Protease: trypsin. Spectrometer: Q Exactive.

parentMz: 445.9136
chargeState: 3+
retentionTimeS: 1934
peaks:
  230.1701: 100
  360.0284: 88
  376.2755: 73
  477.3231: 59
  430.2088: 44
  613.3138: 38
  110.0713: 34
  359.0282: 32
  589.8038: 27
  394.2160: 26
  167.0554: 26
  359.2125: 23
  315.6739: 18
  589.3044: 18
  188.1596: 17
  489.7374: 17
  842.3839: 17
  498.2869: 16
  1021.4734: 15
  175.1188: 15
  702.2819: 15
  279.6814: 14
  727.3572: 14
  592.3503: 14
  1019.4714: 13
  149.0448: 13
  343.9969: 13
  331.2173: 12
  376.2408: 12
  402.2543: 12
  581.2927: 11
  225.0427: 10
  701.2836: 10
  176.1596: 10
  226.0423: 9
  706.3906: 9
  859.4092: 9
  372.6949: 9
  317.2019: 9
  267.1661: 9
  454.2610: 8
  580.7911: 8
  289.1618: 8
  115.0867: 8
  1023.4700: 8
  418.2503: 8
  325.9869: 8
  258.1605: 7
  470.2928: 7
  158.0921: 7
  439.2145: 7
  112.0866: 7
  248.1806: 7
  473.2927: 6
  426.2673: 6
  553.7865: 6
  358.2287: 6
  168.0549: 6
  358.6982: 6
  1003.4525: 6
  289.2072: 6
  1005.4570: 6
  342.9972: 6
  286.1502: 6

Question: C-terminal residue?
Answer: The residue is lysine (K).

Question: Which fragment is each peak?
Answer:
376.28,y1+
477.32,y2+
592.35,y3+
706.39,y4+
359.21,b1+
258.16,b2++
315.67,b3++
372.69,b4++
859.41,b5+
430.21,b5++
498.29,b2-NH3+
613.31,b3-NH3+
727.36,b4-NH3+
842.38,b5-NH3+
331.22,a1+
112.09,immonium R-NH3
230.17,tag ion

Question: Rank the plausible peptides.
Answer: [+229.1629]-ERDNDTK[+229.1629]
Probability: 99%

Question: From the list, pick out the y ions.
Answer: y1, y2, y3 and y4.

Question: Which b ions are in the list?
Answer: b1, b2, b3, b4 and b5.

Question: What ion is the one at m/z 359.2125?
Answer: At m/z 359.2125 the ion is b1+, which denotes the first residue (E), charge 1+.

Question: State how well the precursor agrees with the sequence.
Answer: Taking 445.9138 as the calculated m/z, the error equals -0.5 ppm.